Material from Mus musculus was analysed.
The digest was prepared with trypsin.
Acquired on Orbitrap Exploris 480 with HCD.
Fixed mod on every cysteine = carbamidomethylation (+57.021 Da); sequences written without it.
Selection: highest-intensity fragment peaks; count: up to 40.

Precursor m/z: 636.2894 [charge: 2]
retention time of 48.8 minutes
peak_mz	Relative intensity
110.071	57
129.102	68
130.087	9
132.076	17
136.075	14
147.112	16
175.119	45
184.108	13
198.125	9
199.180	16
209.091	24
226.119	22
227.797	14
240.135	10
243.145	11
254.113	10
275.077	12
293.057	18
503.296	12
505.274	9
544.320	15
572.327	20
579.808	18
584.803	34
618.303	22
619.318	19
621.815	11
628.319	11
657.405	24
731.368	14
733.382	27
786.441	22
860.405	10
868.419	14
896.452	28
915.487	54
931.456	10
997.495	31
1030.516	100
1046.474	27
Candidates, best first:
1. NCTYTQ[Deamidated]VQTR - 0.95
PTMs: deamidation on Q6
Chemical formula: C51H82N16O20S
Intensity explained: 18%
Bonds covered: 5 of 9
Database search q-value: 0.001
Precursor neutral mass: 1270.564 Da
Assigned peaks: {"175.119": "y1", "997.495": "y8", "896.452": "y7", "733.382": "y6", "136.075": "imm Y", "503.296": "y4", "275.077": "b2"}